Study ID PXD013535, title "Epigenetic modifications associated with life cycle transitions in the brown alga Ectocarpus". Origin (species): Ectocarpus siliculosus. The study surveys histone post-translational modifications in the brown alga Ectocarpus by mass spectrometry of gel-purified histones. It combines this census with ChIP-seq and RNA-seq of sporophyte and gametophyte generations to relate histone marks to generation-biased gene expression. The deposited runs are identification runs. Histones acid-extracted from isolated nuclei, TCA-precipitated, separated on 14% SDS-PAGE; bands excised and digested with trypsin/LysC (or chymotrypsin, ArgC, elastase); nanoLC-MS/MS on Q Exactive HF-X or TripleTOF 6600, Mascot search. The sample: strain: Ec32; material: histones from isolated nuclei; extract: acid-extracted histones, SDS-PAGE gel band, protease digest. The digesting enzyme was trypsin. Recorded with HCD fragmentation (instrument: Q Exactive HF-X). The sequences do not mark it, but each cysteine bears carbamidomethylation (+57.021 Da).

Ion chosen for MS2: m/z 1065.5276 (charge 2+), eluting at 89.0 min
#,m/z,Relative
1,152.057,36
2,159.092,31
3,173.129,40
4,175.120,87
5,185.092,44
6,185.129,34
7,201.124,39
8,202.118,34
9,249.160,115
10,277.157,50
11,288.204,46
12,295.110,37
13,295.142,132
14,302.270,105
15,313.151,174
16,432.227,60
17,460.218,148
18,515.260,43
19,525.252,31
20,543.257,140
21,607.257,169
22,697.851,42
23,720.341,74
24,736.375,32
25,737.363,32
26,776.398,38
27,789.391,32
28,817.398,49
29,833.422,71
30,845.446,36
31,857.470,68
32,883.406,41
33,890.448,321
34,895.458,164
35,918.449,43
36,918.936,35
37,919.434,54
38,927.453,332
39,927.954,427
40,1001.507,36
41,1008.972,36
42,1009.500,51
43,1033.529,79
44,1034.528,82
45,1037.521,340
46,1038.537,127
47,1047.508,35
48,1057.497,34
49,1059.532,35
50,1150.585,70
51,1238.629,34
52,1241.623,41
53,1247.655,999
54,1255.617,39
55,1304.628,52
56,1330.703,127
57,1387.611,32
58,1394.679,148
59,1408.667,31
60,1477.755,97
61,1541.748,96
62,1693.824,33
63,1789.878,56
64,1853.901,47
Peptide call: LYPSQFM[+15.9949]PIFGGSTGGWLR - near certain, 99%
PTMs: oxidation on M7 | Formula: C100H144N24O26S | Calculated mass: 2129.0404 Da | Precursor error: +0.1 ppm | Intensity explained: 73% | Protein: Photosystem I reaction center subunit II (psaD, D1J785) | Position in protein: 3-21 | Organism: Ectocarpus siliculosus | Neutral mass: 2129.041 Da | Termini: one end was not made by the enzyme | Order not shown by the fragments: P3-Q5, S13-W17
Assignments: immonium W = 159.092, y1 = 175.120, internal PS = 185.092, a2 = 249.160, b2 = 277.157, y2 = 288.204, internal FM[+15.9949] = 295.110, internal PSQ-H2O = 295.142, internal PSQ = 313.151, internal PSQF = 460.218, internal PSQFM[+15.9949] = 607.257, y13²⁺ = 697.851, b6 = 736.375, y7 = 776.398, y8 = 833.422, b7 = 883.406, y9 = 890.448, y17-CH4SO²⁺ = 895.458, y17-H2O²⁺ = 918.449, y17-NH3²⁺ = 918.936, y17-NH3²⁺ isotope = 919.434, y17²⁺ = 927.453, y17²⁺ isotope = 927.954, y18²⁺ = 1008.972, prec-CH4SO²⁺ = 1033.529, y10 = 1037.521, y11 = 1150.585, y12 = 1247.655, y13 = 1394.679, y14-CH4SO = 1477.755, y14 = 1541.748, y17 = 1853.901